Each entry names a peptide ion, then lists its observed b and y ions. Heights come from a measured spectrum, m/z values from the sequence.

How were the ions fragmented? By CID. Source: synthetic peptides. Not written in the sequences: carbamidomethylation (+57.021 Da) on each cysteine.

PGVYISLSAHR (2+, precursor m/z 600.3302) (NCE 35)
> 175.119 / 20 y1
> 254.150 / 210 b3
> 312.178 / 60 y2
> 383.215 / 120 y3
> 392.227 / 20 y7++
> 417.213 / 290 b4
> 470.247 / 330 y4
> 473.759 / 60 y8++
> 513.274 / 20 b10++
> 523.293 / 150 y9++
> 530.297 / 280 b5
> 551.804 / 170 y10++
> 583.331 / 330 y5
> 617.329 / 60 b6
> 670.363 / 999 y6
> 730.413 / 50 b7
> 783.447 / 509 y7
> 817.445 / 30 b8
> 888.483 / 20 b9
> 946.510 / 430 y8
> 1025.542 / 90 b10
> 1045.579 / 40 y9
> 1102.600 / 30 y10

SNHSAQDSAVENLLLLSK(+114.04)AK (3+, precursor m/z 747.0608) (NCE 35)
> 218.150 / 30 y2
> 313.138 / 20 b6++
> 330.706 / 10 y5++
> 339.141 / 50 b3
> 370.652 / 10 b7++
> 387.248 / 10 y6++
> 414.168 / 40 b8++
> 426.173 / 30 b4
> 443.790 / 50 y7++
> 449.686 / 40 b9++
> 460.288 / 410 y3
> 497.210 / 60 b5
> 499.220 / 50 b10++
> 500.332 / 50 y8++
> 547.320 / 969 y4
> 557.353 / 60 y9++
> 563.742 / 70 b11++
> 620.763 / 170 b12++
> 621.874 / 130 y10++
> 625.269 / 120 b6
> 660.404 / 999 y5
> 671.409 / 40 y11++
> 677.305 / 509 b13++
> 706.927 / 70 y12++
> 733.847 / 230 b14++
> 740.296 / 30 b7
> 773.488 / 909 y6
> 790.389 / 400 b15++
> 807.957 / 60 y14++
> 827.328 / 80 b8
> 846.931 / 340 b16++
> 871.986 / 20 y15++
> 886.572 / 709 y7
> 890.447 / 230 b17++
> 898.365 / 140 b9
> 907.505 / 110 y16++
> 951.021 / 100 y17++
> 997.433 / 130 b10
> 999.656 / 170 y8
> 1011.516 / 180 b18++
> 1019.550 / 110 y18++
> 1047.035 / 290 b19++
> 1076.572 / 10 y19++
> 1113.699 / 80 y9
> 1126.476 / 60 b11
> 1240.519 / 40 b12
> 1242.742 / 60 y10
> 1353.603 / 30 b13
> 1466.687 / 30 b14
> 1579.771 / 20 b15
> 1692.855 / 20 b16

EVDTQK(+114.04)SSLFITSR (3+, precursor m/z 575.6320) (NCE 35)
> 229.118 / 70 b2
> 262.151 / 60 y2
> 312.179 / 50 y5++
> 363.199 / 210 y3
> 368.721 / 30 y6++
> 455.753 / 20 y8++
> 476.283 / 300 y4
> 495.230 / 10 b8++
> 551.772 / 70 b9++
> 623.351 / 440 y5
> 625.307 / 110 b10++
> 640.852 / 20 y10++
> 681.849 / 30 b11++
> 691.375 / 20 y11++
> 732.372 / 50 b12++
> 736.435 / 60 y6
> 748.889 / 999 y12++
> 798.423 / 10 y13++
> 823.467 / 30 y7
> 910.499 / 10 y8

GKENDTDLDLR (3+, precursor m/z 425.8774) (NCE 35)
> 158.087 / 11 b3++
> 175.119 / 68 y1
> 186.124 / 114 b2
> 202.119 / 11 y3++
> 258.661 / 386 y4++
> 272.622 / 34 b5++
> 288.203 / 443 y2
> 315.166 / 68 b3
> 316.174 / 170 y5++
> 323.146 / 749 b6++
> 366.698 / 114 y6++
> 380.659 / 851 b7++
> 403.230 / 999 y3
> 429.209 / 23 b4
> 437.201 / 272 b8++
> 481.233 / 11 y8++
> 494.715 / 159 b9++
> 516.314 / 681 y4
> 544.236 / 125 b5
> 545.754 / 79 y9++
> 551.257 / 34 b10++
> 631.341 / 681 y5
> 645.284 / 125 b6
> 732.389 / 23 y6
> 760.311 / 216 b7

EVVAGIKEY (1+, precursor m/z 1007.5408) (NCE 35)
> 311.124 / 20 y2
> 399.224 / 40 b4
> 439.219 / 460 y3
> 456.245 / 120 b5
> 552.303 / 80 y4
> 569.329 / 370 b6
> 609.324 / 210 y5
> 680.361 / 370 y6
> 697.424 / 90 b7
> 779.430 / 220 y7
> 826.467 / 999 b8
> 878.498 / 80 y8

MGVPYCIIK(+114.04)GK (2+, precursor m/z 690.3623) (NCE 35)
> 288.138 / 50 b3
> 416.739 / 20 y6++
> 446.272 / 40 y3
> 546.797 / 999 y8++
> 548.254 / 40 b5
> 559.356 / 50 y4
> 596.331 / 90 y9++
> 624.842 / 20 y10++
> 672.440 / 150 y5
> 821.368 / 20 b7
> 832.471 / 50 y6
> 934.453 / 20 b8
> 995.534 / 20 y7
> 1092.587 / 230 y8
> 1176.590 / 40 b9
> 1233.612 / 20 b10

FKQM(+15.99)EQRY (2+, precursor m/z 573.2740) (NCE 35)
> 182.081 / 20 y1
> 276.171 / 310 b2
> 338.182 / 90 y2
> 404.229 / 180 b3
> 435.692 / 40 y6++
> 466.241 / 370 y3
> 482.737 / 999 b7++
> 499.740 / 230 y7++
> 551.265 / 130 b4
> 595.283 / 80 y4
> 680.307 / 150 b5
> 742.319 / 230 y5
> 808.366 / 40 b6
> 870.377 / 709 y6

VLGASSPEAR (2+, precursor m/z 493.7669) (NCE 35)
> 213.160 / 460 b2
> 246.156 / 60 y2
> 270.181 / 170 b3
> 341.218 / 230 b4
> 387.691 / 40 y8++
> 428.250 / 80 b5
> 444.233 / 220 y9++
> 472.251 / 260 y4
> 515.282 / 80 b6
> 559.283 / 300 y5
> 646.315 / 669 y6
> 717.353 / 100 y7
> 741.378 / 30 b8
> 774.374 / 999 y8
> 887.458 / 30 y9

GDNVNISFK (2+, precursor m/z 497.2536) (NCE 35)
> 147.113 / 30 y1
> 173.056 / 50 b2
> 287.099 / 130 b3
> 294.181 / 160 y2
> 381.213 / 559 y3
> 386.167 / 300 b4
> 411.229 / 400 y7++
> 468.743 / 100 y8++
> 608.340 / 999 y5
> 613.294 / 230 b6
> 700.326 / 80 b7
> 707.409 / 250 y6
> 821.452 / 230 y7
> 847.394 / 60 b8

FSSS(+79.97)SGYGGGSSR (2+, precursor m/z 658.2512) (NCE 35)
> 235.108 / 150 b2
> 262.151 / 50 y2
> 322.140 / 30 b3
> 342.159 / 20 y7++
> 349.183 / 60 y3
> 406.204 / 140 y4
> 414.186 / 10 y9++
> 463.226 / 320 y5
> 489.138 / 50 b4
> 520.247 / 999 y6
> 541.201 / 180 y11++
> 576.170 / 40 b5
> 584.717 / 120 y12++
> 633.192 / 20 b6
> 683.311 / 270 y7
> 740.332 / 440 y8
> 796.255 / 50 b7
> 827.364 / 250 y9
> 967.319 / 20 b10
> 994.363 / 100 y10
> 1054.351 / 10 b11
> 1081.395 / 130 y11
> 1141.383 / 10 b12
> 1168.427 / 40 y12

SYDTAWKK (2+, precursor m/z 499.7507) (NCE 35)
> 147.113 / 30 y1
> 251.103 / 200 b2
> 275.208 / 50 y2
> 317.190 / 20 y5++
> 366.130 / 200 b3
> 374.703 / 120 y6++
> 426.698 / 10 b7++
> 456.235 / 170 y7++
> 461.287 / 140 y3
> 467.177 / 90 b4
> 532.324 / 150 y4
> 538.214 / 50 b5
> 633.372 / 420 y5
> 724.294 / 50 b6
> 748.399 / 999 y6
> 852.389 / 20 b7

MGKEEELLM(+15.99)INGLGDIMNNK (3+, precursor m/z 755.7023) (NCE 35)
> 253.623 / 25 y4++
> 261.156 / 37 y2
> 310.165 / 12 y5++
> 317.164 / 25 b3
> 375.199 / 100 y3
> 452.731 / 62 y8++
> 465.734 / 25 b8++
> 481.242 / 25 y9++
> 506.239 / 200 y4
> 538.264 / 50 y10++
> 539.251 / 187 b9++
> 575.249 / 75 b5
> 594.806 / 75 y11++
> 595.793 / 112 b10++
> 619.323 / 150 y5
> 652.815 / 187 b11++
> 668.323 / 300 y12++
> 681.326 / 250 b12++
> 704.292 / 150 b6
> 724.865 / 212 y13++
> 734.350 / 337 y6
> 737.868 / 999 b13++
> 766.378 / 25 b14++
> 781.407 / 50 y14++
> 791.372 / 624 y7
> 817.376 / 162 b7
> 823.892 / 62 b15++
> 845.929 / 87 y15++
> 880.434 / 125 b16++
> 904.456 / 200 y8
> 910.450 / 25 y16++
> 930.460 / 237 b8
> 945.954 / 100 b17++
> 961.477 / 250 y9
> 974.971 / 75 y17++
> 1002.976 / 112 b18++
> 1039.019 / 37 y18++
> 1059.997 / 150 b19++
> 1067.530 / 37 y19++
> 1075.520 / 212 y10
> 1077.495 / 162 b9
> 1188.604 / 75 y11
> 1190.580 / 62 b10
> 1304.622 / 25 b11
> 1335.640 / 12 y12

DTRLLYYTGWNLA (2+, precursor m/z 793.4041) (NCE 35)
> 317.182 / 20 y3
> 373.183 / 10 b3
> 486.267 / 20 b4
> 503.261 / 10 y4
> 560.283 / 40 y5
> 599.351 / 180 b5
> 635.317 / 40 b10++
> 661.330 / 130 y6
> 685.367 / 20 y11++
> 692.338 / 170 b11++
> 735.891 / 90 y12++
> 748.880 / 999 b12++
> 762.414 / 280 b6
> 824.394 / 120 y7
> 925.478 / 170 b7
> 987.457 / 120 y8
> 1026.526 / 130 b8
> 1083.547 / 40 b9
> 1100.541 / 20 y9
> 1213.625 / 20 y10
> 1269.626 / 90 b10
> 1383.669 / 50 b11

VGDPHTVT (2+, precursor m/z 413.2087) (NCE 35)
> 120.066 / 100 y1
> 157.097 / 333 b2
> 219.134 / 33 y2
> 272.124 / 633 b3
> 304.145 / 33 b6++
> 320.182 / 67 y3
> 335.164 / 216 y6++
> 353.680 / 916 b7++
> 363.674 / 300 y7++
> 369.177 / 166 b4
> 457.241 / 67 y4
> 506.236 / 133 b5
> 554.293 / 999 y5
> 607.283 / 133 b6
> 669.320 / 516 y6
> 706.352 / 849 b7
> 726.342 / 666 y7